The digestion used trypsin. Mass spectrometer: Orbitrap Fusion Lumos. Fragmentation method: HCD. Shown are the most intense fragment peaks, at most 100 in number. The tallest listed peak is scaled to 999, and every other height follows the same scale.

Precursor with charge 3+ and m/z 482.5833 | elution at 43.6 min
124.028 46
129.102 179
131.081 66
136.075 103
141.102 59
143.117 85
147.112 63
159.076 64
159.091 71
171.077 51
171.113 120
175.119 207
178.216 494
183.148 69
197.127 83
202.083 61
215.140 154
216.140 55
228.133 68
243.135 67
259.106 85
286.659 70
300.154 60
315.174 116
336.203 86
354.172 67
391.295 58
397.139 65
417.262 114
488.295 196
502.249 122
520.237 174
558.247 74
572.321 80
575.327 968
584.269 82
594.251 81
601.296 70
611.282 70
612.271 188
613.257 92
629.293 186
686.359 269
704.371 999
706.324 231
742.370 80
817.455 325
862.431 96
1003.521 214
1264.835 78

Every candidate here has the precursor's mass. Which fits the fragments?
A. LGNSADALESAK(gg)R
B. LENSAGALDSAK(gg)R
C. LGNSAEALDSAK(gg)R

The answer is A, LGNSADALESAK(gg)R.

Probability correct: 0.99
Ion assignments: 131.081 (internal SA-CO), 143.117 (a2), 159.076 (internal SA), 171.113 (b2), 175.119 (y1), 202.083 (internal NS), 215.140 (internal LE-CO), 243.135 (internal LE), 259.106 (internal GNS), 300.154 (internal DAL), 354.172 (b4-H2O), 417.262 (y2), 488.295 (y3), 558.247 (b6), 575.327 (y4), 601.296 (a7), 611.282 (b7-H2O), 612.271 (b7-NH3), 629.293 (b7), 686.359 (y5-H2O), 704.371 (y5), 742.370 (b8), 817.455 (y6), 1003.521 (y8)